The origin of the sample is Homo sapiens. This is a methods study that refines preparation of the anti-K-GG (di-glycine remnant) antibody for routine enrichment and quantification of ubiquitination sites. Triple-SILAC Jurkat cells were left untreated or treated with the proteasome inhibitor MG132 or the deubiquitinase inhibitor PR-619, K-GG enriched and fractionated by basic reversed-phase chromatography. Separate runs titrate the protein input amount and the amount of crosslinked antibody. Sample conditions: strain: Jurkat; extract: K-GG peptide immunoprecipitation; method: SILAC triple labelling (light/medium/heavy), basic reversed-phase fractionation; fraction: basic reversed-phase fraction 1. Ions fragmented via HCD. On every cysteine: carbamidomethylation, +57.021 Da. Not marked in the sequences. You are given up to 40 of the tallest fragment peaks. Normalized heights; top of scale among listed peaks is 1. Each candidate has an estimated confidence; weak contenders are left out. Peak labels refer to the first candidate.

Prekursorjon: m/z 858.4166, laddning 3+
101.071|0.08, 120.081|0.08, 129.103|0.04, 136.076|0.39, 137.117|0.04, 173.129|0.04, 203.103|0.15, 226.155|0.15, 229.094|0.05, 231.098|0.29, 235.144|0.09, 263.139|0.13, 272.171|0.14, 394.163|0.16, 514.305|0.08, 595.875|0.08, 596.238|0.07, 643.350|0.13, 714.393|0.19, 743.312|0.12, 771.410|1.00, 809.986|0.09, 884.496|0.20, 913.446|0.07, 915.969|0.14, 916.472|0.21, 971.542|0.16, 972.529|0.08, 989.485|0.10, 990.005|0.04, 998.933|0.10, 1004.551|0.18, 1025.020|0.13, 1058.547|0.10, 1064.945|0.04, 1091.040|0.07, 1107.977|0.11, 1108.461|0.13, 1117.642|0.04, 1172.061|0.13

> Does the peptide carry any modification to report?
No, nothing to report.

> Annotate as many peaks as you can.
| m/z | ion |
|---|---|
| 120.081 | immonium F |
| 136.076 | immonium Y |
| 203.103 | a2 |
| 226.155 | int(PK) |
| 231.098 | b2 |
| 394.163 | b3 |
| 514.305 | y4 |
| 596.238 | b5 |
| 643.350 | y5 |
| 714.393 | y6 |
| 743.312 | b6 |
| 771.410 | y7 |
| 884.496 | y8 |
| 915.969 | y17 2+ |
| 916.472 | y17 2+ iso1 |
| 971.542 | y9 |
| 1025.020 | y19 2+ |
| 1058.547 | y10 |
| 1172.061 | y21 2+ |

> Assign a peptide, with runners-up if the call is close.
TEYMAFPKPFESSSSIGAEKPRN
Confidence: firm